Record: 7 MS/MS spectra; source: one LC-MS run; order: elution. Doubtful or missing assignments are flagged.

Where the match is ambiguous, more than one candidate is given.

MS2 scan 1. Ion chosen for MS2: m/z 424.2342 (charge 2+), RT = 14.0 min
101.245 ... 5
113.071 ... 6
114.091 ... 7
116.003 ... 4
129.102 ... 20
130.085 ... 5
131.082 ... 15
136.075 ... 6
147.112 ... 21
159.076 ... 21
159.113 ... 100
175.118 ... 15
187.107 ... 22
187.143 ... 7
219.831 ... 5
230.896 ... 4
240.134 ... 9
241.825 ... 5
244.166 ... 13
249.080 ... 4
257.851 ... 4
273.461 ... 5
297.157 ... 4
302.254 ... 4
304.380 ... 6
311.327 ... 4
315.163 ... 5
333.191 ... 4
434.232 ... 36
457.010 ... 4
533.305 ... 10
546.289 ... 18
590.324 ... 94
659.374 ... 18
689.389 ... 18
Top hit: ASVGVTTGR
Confidence: 95%
Error: -2.5 ppm
From protein: SAP domain-containing protein (PCOR1329_LOCUS47747, A0ABN9UDY6)
Peak annotations: 131.082 a2, 159.076 b2, 159.113 internal-SV-CO, 175.118 y1, 187.107 internal-SV, 240.134 b3-H2O, 297.157 b4-H2O, 315.163 b4, 333.191 y3, 434.232 y4, 533.305 y5, 590.324 y6, 689.389 y7

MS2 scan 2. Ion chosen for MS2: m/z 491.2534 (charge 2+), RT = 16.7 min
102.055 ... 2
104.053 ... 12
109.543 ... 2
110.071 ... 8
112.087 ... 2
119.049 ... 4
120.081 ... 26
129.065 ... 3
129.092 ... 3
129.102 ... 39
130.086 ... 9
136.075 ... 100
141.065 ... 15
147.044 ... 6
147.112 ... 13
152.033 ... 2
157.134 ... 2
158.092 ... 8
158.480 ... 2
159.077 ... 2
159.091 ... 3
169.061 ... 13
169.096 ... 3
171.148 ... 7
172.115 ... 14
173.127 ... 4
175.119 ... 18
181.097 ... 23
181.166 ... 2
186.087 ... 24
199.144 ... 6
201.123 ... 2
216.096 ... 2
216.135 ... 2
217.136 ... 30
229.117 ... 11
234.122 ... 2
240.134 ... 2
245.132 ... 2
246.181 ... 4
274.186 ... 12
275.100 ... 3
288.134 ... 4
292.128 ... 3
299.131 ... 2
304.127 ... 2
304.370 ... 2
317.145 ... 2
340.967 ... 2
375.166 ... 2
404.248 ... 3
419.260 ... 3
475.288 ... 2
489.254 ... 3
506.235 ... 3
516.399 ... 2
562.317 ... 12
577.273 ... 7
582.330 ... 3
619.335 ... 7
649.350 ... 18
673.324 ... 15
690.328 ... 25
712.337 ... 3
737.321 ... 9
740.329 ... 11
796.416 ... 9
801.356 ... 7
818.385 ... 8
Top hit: ANFSSAGTVK
Confidence: 99%
Error: -0.5 ppm
From protein: RRM domain-containing protein (PCOR1329_LOCUS19780, A0ABN9RDI3)
Peak annotations: 120.081 imm. F, 129.102 y1-H2O, 130.086 y1-NH3, 147.112 y1, 158.092 a2, 169.061 b2-NH3, 186.087 b2, 216.096 internal-SAG, 246.181 y2, 317.145 internal-SAGT, 404.248 y4, 475.288 y5, 562.317 y6, 649.350 y7, 796.416 y8

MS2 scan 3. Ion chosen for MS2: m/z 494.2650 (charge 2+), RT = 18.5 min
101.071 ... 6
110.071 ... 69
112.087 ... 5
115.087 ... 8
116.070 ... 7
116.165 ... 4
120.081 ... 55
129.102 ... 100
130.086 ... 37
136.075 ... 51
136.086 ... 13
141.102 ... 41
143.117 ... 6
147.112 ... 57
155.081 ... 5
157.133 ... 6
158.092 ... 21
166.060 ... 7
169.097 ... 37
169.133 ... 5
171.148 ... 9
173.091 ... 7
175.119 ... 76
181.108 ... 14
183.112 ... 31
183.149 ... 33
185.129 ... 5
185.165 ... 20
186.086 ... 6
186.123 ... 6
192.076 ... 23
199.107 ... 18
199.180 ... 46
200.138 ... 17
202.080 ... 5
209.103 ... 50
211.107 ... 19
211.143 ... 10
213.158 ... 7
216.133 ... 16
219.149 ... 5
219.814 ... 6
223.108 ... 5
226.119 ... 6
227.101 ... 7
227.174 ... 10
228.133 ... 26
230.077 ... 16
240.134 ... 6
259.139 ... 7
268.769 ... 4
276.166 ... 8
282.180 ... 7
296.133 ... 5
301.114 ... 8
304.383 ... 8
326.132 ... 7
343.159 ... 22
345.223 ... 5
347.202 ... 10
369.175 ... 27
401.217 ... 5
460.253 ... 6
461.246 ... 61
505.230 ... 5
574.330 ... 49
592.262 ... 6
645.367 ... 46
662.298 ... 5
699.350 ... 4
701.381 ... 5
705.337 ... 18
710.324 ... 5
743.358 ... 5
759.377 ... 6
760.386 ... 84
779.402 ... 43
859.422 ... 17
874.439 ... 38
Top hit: LNDALNATR
Confidence: 99%
Error: +1.0 ppm
Peak annotations: 112.087 imm. R-NH3, 158.092 y1-NH3, 175.119 y1, 200.138 a2, 211.107 b2-NH3, 228.133 b2, 259.139 y2-NH3, 276.166 y2, 301.114 internal-NDA, 326.132 b3-NH3, 343.159 b3, 347.202 y3, 461.246 y4, 574.330 y5, 645.367 y6, 743.358 y7-NH3, 760.386 y7, 874.439 y8

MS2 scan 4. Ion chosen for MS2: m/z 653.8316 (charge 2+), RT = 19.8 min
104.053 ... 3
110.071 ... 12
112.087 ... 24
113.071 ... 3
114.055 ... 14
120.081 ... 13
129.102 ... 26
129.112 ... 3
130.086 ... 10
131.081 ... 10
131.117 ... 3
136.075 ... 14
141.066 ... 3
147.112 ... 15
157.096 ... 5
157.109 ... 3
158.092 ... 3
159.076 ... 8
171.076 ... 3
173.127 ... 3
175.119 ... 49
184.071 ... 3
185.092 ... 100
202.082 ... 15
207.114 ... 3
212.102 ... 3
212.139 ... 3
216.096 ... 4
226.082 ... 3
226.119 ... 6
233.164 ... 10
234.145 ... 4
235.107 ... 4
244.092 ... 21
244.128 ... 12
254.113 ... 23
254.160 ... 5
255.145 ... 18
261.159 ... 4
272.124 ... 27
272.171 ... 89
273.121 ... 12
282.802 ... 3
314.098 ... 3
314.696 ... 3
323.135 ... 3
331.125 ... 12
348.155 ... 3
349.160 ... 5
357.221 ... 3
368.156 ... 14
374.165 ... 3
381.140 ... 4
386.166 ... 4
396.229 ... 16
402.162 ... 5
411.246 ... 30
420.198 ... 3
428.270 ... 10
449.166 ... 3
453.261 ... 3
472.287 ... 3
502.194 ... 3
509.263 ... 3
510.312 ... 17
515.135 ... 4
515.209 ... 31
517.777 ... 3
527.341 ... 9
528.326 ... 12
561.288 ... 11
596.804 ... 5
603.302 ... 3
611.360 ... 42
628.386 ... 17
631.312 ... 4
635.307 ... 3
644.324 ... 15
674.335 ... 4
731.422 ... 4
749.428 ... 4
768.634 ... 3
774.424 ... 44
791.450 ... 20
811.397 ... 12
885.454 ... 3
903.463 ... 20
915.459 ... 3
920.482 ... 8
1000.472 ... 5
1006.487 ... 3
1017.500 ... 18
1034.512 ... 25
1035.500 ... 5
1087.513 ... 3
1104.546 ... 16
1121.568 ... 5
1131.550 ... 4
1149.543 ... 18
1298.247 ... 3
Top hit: none found

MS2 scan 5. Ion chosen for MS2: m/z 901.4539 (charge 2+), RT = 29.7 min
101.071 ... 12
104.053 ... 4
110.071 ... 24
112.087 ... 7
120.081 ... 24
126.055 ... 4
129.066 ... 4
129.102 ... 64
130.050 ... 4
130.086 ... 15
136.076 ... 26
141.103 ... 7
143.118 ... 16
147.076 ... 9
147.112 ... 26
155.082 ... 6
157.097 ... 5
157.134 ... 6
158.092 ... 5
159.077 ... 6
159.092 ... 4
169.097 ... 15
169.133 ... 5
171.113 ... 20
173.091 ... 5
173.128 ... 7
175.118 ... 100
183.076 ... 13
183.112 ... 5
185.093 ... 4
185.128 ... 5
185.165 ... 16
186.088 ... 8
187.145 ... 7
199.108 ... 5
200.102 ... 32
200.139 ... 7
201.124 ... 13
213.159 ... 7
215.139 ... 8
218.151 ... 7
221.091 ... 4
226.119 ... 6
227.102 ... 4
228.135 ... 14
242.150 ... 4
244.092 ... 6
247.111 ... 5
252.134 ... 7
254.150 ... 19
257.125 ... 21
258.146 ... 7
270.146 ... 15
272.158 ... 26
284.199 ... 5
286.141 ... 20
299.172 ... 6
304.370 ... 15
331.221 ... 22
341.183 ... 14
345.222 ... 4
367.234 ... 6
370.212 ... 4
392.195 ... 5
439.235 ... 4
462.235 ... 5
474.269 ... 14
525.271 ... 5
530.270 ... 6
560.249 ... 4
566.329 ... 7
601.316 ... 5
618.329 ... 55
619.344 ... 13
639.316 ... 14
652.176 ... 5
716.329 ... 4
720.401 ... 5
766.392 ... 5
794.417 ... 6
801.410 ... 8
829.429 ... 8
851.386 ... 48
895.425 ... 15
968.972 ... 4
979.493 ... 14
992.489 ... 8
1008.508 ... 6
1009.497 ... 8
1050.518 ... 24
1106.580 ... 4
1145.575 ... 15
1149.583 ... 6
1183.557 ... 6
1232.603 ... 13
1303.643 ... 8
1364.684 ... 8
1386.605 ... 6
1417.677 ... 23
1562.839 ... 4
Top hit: GITINASHIEYETPTR
Confidence: 98%
Error: -4.1 ppm
Peak annotations: 110.071 imm. H, 112.087 imm. R-NH3, 136.076 imm. Y, 143.118 a2, 158.092 y1-NH3, 171.113 b2, 175.118 y1, 254.150 b3-H2O, 272.158 b3, 299.172 internal-INA, 367.234 b4-H2O, 474.269 y4, 794.417 b8, 895.425 y7, 1008.508 y8, 1145.575 y9, 1232.603 y10, 1303.643 y11, 1417.677 y12

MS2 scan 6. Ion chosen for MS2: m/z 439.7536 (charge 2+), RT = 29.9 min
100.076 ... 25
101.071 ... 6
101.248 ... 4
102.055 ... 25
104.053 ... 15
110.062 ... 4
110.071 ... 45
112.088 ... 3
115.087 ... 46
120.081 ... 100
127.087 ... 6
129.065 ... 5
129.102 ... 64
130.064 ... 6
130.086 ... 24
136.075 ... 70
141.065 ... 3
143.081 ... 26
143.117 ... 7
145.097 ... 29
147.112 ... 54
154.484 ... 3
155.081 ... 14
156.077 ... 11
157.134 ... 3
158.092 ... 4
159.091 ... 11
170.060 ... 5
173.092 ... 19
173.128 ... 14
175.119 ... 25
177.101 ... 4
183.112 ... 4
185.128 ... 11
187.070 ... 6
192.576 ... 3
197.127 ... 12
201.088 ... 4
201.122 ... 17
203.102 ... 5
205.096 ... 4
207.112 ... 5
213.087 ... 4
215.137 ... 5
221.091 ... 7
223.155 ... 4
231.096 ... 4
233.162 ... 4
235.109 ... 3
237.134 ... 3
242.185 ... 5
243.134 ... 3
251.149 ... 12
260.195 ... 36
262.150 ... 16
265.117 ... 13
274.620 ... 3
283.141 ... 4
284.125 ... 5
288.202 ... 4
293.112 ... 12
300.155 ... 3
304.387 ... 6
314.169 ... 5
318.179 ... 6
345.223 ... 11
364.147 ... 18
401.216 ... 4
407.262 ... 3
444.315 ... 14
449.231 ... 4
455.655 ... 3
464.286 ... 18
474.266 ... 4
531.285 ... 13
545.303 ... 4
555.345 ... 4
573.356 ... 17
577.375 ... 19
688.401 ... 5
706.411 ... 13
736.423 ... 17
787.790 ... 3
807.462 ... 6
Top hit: ATEIGFIK
Confidence: 99%
Error: +2.0 ppm
From protein: Ubiquitin-like domain-containing protein (PCOR1329_LOCUS57875, A0ABN9VGQ4)
Peak annotations: 102.055 imm. E, 120.081 imm. F, 129.102 y1-H2O, 130.086 y1-NH3, 145.097 a2, 147.112 y1, 155.081 b2-H2O, 173.092 b2, 242.185 y2-H2O, 260.195 y2, 284.125 b3-H2O, 300.155 internal-EIG, 318.179 internal-IGF, 407.262 y3, 464.286 y4, 577.375 y5, 688.401 y6-H2O, 706.411 y6, 807.462 y7

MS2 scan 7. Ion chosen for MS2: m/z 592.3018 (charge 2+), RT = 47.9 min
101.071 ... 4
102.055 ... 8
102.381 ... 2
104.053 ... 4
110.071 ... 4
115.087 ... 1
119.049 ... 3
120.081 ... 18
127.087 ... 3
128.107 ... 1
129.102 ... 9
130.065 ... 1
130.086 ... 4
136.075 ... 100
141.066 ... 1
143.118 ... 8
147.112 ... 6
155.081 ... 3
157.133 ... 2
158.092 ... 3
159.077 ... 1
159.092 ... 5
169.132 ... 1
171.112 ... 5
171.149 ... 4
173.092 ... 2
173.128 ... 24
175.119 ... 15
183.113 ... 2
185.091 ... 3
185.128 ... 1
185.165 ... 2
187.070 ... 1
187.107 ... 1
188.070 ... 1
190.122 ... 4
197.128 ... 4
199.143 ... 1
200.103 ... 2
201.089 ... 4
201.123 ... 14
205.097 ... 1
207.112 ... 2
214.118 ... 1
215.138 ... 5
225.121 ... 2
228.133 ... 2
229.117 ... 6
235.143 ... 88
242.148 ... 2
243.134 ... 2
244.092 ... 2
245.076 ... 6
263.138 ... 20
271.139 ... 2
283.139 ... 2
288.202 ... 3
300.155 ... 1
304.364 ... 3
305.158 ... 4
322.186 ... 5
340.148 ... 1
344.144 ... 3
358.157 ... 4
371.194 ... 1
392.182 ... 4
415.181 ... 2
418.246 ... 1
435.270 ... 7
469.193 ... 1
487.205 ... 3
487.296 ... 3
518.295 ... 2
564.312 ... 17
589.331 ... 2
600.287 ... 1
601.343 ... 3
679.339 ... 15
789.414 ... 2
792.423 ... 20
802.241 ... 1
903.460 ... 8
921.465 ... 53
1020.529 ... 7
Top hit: YVELDELFR
Confidence: 99%
Error: -2.6 ppm
From protein: D-isomer specific 2-hydroxyacid dehydrogenase NAD-binding domain-containing protein (PCOR1329_LOCUS51144, A0ABN9US29)
Peak annotations: 102.055 imm. E, 120.081 imm. F, 136.075 imm. Y, 158.092 y1-NH3, 175.119 y1, 201.123 internal-VE-CO, 215.138 internal-EL-CO, 225.121 internal-EL-H2O, 229.117 internal-VE, 235.143 a2, 243.134 internal-EL, 245.076 internal-DE, 263.138 b2, 305.158 y2-NH3, 322.186 y2, 340.148 internal-ELD-H2O, 358.157 internal-ELD, 392.182 b3, 418.246 y3-NH3, 435.270 y3, 487.205 internal-ELDE, 564.312 y4, 679.339 y5, 792.423 y6, 903.460 y7-H2O, 921.465 y7, 1020.529 y8

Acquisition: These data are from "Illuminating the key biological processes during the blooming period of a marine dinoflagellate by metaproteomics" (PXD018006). Species sampled: Prorocentrum donghaiense. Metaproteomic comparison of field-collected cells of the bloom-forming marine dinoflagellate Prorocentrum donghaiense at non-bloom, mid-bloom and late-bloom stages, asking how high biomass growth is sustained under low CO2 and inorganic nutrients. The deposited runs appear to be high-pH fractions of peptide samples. Conditions of this sample: material: cells (field phytoplankton); setting: coastal sea, dinoflagellate bloom area; extract: tryptic peptides, high-pH reversed-phase fraction. The digest was prepared with trypsin. Instrument used: Q Exactive HF. Fragmentation used: HCD.